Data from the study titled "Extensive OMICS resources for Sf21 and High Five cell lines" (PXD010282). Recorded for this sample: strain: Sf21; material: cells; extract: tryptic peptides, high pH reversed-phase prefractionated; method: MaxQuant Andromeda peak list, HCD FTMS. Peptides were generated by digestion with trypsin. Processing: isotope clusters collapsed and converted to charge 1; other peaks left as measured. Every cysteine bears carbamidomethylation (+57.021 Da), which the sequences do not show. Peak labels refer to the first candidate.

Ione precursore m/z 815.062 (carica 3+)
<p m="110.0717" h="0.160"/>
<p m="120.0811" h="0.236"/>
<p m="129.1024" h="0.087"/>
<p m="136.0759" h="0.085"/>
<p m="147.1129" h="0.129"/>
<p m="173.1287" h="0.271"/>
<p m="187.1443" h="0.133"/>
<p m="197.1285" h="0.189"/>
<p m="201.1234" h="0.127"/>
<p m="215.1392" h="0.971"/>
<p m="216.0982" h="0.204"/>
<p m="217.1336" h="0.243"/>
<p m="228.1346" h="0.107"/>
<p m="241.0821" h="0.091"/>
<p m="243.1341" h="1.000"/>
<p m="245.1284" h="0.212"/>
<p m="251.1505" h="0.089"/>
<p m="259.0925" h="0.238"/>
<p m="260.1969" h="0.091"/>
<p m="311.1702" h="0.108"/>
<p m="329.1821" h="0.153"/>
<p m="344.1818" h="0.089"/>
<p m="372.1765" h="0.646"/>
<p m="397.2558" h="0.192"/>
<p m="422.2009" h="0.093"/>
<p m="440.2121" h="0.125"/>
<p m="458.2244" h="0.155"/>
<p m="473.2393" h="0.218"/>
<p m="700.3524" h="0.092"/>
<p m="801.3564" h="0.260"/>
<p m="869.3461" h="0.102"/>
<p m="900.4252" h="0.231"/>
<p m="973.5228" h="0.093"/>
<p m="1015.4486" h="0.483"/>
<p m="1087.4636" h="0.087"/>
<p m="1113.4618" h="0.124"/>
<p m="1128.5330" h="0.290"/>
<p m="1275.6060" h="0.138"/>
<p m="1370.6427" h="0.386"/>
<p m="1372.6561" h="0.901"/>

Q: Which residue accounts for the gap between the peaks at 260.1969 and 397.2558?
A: The observed gap, 137.0589, agrees with the residue mass of histidine (H), 137.0589.

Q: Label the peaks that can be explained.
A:
110.0717 immonium H
120.0811 immonium F
129.1024 y1-H2O
147.1129 y1
215.1392 a2
216.0982 internal-NT
217.1336 internal-PF-CO
228.1346 internal-IN
241.0821 internal-EE-H2O
243.1341 b2
245.1284 internal-PF
251.1505 internal-HI
259.0925 internal-EE
260.1969 y2
311.1702 internal-INT-H2O
329.1821 internal-INT
344.1818 a3
372.1765 b3
397.2558 y3
458.2244 internal-EINT
473.2393 internal-PFLD
700.3524 b6
801.3564 y6
900.4252 y7
1015.4486 y8
1128.5330 y9
1275.6060 y10
1372.6561 y11

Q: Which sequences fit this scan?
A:
* LEEINTLEEPFLDVDCEHIK: 0.99

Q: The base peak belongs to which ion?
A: m/z 243.1341 is identified as b2, representing the first 2 residues (LE), charge 1+.